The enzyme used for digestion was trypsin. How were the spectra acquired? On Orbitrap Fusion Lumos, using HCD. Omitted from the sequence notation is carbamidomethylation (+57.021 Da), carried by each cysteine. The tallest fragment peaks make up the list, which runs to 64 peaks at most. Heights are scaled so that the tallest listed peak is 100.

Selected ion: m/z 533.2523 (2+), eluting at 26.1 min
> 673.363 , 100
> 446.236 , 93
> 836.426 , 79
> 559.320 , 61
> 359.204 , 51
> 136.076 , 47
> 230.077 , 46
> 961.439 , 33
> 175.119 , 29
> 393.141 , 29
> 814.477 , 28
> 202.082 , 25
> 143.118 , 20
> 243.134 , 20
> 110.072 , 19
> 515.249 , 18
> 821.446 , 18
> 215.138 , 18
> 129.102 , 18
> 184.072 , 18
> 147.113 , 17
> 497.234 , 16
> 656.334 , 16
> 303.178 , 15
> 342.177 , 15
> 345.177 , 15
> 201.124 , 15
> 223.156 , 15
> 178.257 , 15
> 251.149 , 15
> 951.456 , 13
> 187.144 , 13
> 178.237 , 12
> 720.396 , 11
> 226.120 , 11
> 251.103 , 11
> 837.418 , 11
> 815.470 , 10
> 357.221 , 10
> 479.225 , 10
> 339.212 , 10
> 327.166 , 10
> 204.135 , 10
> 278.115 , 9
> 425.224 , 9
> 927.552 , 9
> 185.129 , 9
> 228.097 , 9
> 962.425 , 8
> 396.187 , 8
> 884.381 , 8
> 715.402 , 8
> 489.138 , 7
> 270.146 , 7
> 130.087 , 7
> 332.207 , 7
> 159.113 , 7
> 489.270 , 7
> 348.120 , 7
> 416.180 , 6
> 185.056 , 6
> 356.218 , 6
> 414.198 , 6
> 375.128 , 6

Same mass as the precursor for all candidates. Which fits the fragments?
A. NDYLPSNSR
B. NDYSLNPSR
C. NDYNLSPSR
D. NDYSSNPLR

Which one? C, NDYNLSPSR. b and y ions matched: 6 for A, 7 for B, 9 for C and 6 for D.

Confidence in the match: 99%
Peaks accounted for: 175.119 y1, 359.204 y3, 446.236 y4, 559.320 y5, 673.363 y6, 836.426 y7, 951.456 y8, 230.077 b2, 393.141 b3, 342.177 y3-NH3, 656.334 y6-NH3, 375.128 b3-H2O, 202.082 a2, 201.124 internal-LS, 278.115 internal-YN, 136.076 immonium Y